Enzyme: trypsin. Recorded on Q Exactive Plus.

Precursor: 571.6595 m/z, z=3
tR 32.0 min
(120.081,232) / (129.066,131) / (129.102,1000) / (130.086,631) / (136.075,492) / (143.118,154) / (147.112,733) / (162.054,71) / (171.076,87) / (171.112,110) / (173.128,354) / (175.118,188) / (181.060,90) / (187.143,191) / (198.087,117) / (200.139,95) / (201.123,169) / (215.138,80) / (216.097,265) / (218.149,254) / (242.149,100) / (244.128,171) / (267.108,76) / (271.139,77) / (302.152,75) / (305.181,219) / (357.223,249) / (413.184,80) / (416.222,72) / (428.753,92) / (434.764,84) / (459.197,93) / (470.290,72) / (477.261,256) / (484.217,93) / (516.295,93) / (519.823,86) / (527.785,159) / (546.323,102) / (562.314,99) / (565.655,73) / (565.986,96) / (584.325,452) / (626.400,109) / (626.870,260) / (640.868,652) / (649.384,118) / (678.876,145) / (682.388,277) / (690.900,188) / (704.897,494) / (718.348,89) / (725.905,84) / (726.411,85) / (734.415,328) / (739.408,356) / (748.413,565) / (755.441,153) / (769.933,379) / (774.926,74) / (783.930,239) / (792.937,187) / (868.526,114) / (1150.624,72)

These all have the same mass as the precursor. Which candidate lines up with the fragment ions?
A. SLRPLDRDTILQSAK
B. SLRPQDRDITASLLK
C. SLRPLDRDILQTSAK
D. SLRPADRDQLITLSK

Answer: A

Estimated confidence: secure
Ions assigned: 129.102 (y1-H2O) | 130.086 (y1-NH3) | 147.112 (y1) | 173.128 (a2) | 187.143 (internal-TI-CO) | 198.087 (internal-QS-H2O) | 200.139 (y2-H2O) | 201.123 (b2) | 215.138 (internal-TI) | 216.097 (internal-QS) | 218.149 (y2) | 242.149 (internal-LQ) | 305.181 (y3) | 357.223 (b3) | 477.261 (b8++) | 516.295 (y9++) | 527.785 (b9++) | 546.323 (y5) | 565.655 (p-H2O+++) | 565.986 (p-NH3+++) | 584.325 (b10++) | 640.868 (b11++) | 678.876 (y12++) | 682.388 (b6) | 704.897 (b12++) | 739.408 (b13-H2O++) | 748.413 (b13++) | 774.926 (b14-H2O++) | 783.930 (b14++) | 1150.624 (b10-NH3)